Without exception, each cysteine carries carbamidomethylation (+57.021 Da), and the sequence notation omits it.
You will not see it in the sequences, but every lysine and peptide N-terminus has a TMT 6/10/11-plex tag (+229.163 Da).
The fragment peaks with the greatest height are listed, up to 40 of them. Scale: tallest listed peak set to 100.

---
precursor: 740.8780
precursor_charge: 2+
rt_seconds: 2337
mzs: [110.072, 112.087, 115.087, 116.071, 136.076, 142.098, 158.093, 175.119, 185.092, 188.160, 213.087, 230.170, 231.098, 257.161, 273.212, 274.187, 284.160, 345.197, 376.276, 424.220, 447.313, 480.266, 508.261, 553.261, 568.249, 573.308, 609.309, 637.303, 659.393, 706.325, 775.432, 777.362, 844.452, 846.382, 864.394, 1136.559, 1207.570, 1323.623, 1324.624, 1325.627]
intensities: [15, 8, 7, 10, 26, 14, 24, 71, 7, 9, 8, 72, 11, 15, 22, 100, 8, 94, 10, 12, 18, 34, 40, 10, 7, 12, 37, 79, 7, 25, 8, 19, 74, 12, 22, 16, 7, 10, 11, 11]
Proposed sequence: DYES[-18.0106]ASLTEVR
Est. probability: 0.90
Close rivals: -
Modified residues: dehydration on S4
Chemical formula: C61[13C]4H102N15[15N]O23
Mass error: +0.4 ppm
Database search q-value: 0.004
Marked peaks: 175.119 (y1), 274.187 (y2), 775.432 (y7), 844.452 (y8), 1136.559 (y10), 345.197 (b1), 508.261 (b2), 637.303 (b3), 706.325 (b4), 777.362 (b5), 864.394 (b6), 1207.570 (b9), 158.093 (y1-NH3), 257.161 (y2-NH3), 846.382 (b6-H2O), 480.266 (a2), 609.309 (a3), 213.087 (int(TE-H2O)), 231.098 (int(TE)), 112.087 (R-NH3 immonium), 136.076 (Y immonium), 230.170 (whole tag)

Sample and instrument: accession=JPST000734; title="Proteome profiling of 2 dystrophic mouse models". Sampled organism(s): Mus musculus. Sample conditions: strain: C57BL/6 background; material: tibialis anterior muscle; health: mixed: healthy and Duchenne muscular dystrophy models; time: 80 weeks of age; multiplexed genotypes: wild type, mdx, mdx52 (3 mice each); fraction: IEF fraction 20. Proteolysis: trypsin. The mass spectrometer used was Q Exactive, with HCD as the fragmentation method.